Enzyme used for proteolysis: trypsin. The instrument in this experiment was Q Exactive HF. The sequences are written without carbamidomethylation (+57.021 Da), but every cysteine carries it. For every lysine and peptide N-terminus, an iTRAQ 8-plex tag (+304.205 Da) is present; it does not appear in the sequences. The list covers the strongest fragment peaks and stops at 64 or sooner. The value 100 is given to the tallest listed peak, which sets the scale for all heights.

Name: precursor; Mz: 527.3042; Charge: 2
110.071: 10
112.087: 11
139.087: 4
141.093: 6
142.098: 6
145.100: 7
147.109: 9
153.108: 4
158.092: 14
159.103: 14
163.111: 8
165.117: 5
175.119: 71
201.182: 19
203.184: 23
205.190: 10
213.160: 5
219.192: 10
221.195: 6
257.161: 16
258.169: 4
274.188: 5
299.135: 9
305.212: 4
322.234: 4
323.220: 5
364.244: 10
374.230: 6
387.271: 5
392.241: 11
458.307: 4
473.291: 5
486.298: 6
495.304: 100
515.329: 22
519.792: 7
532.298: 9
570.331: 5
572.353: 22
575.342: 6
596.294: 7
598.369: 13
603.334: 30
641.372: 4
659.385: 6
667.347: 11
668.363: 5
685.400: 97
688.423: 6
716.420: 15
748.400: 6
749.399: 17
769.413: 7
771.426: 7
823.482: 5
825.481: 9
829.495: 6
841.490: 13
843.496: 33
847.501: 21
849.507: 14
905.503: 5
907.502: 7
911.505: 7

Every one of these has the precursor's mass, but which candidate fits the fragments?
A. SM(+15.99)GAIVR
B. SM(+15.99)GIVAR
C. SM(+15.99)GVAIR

A = SM(+15.99)GAIVR. A count of matched b and y ions gives 9 for A, 6 for B and 6 for C.

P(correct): 0.99
Ion assignments:
495.304: parent-CH4SO²⁺
175.119: y1
515.329: y5
257.161: y2-NH3
716.420: b5-CH4SO
158.092: y1-NH3
598.369: y6-CH4SO
392.241: b1
667.347: b4
112.087: imm. R-NH3
364.244: a1
596.294: b3
274.188: y2
387.271: y3
458.307: y4
305.212: whole tag
258.169: y5²⁺